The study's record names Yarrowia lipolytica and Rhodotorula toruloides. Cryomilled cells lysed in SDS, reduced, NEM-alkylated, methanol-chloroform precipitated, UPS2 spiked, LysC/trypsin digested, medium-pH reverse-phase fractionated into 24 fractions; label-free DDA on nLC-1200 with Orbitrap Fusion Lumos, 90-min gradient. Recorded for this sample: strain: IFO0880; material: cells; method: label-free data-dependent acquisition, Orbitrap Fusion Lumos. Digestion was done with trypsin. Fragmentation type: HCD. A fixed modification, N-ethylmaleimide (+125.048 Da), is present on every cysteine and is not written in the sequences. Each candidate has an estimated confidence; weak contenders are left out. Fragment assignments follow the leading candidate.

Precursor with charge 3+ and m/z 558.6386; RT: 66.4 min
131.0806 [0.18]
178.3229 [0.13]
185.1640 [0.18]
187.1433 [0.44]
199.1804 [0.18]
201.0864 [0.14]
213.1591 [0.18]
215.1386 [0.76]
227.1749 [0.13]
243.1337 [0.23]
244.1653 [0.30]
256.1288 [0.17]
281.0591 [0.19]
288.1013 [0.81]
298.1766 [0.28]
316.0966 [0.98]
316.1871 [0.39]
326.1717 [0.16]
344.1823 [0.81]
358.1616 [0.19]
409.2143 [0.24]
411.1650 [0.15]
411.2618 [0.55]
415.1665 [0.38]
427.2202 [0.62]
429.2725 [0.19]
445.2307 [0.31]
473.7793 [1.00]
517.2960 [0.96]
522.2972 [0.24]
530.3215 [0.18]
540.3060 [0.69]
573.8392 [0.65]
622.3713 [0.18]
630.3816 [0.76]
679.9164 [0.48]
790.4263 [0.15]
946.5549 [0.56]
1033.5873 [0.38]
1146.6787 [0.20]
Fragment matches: y8++ = 473.78, b2 = 316.10, y9++ = 517.30, a2 = 288.10, y11++ = 630.38, y10++ = 573.84, y8 = 946.55, int. LLSP = 411.26, y12++ = 679.92, y9 = 1033.59, b3 = 415.17, y2 = 244.17, int. LSP = 298.18, y10 = 1146.68, y5 = 622.37, int. VL = 213.16, int. LL-CO = 199.18, int. VL-CO = 185.16, int. LL = 227.17
Proposed peptide: SCVLLSPNLHQLPK
Confidence: 99%
Lower-ranked matches: none
Calculated monoisotopic mass: 1672.8971 Da
Cleavages seen: 7 of 13
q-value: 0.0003
Neutral mass: 1672.894 Da